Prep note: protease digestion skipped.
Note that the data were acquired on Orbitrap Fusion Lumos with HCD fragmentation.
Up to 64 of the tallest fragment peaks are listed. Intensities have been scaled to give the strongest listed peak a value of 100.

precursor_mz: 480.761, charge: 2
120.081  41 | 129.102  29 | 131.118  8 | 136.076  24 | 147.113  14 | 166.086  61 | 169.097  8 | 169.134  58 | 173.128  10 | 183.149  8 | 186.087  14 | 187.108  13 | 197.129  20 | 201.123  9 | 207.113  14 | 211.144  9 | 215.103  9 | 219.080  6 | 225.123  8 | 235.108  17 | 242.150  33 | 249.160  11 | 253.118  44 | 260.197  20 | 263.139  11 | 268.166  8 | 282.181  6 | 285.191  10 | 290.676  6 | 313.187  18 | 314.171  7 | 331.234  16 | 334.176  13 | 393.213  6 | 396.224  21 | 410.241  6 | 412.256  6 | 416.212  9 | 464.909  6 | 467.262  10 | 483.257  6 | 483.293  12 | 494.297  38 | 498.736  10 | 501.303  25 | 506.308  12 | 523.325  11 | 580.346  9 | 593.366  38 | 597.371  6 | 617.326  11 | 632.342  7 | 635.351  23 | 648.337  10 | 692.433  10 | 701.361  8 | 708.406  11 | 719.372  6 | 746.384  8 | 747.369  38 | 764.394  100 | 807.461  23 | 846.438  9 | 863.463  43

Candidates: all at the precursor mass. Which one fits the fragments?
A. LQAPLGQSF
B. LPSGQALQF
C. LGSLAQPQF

Result: A, LQAPLGQSF.

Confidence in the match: high
Ion assignments: 120.081 F immonium, 166.086 y1, 225.123 b2-17, 235.108 y2-18, 242.150 b2, 253.118 y2, 268.166 int. PLG, 282.181 int. APL, 285.191 a3, 313.187 b3, 393.213 b4-17, 396.224 int. PLGQ, 410.241 b4, 483.257 int. PLGQS, 523.325 b5, 580.346 b6, 648.337 y6, 701.361 y7-18, 708.406 b7, 719.372 y7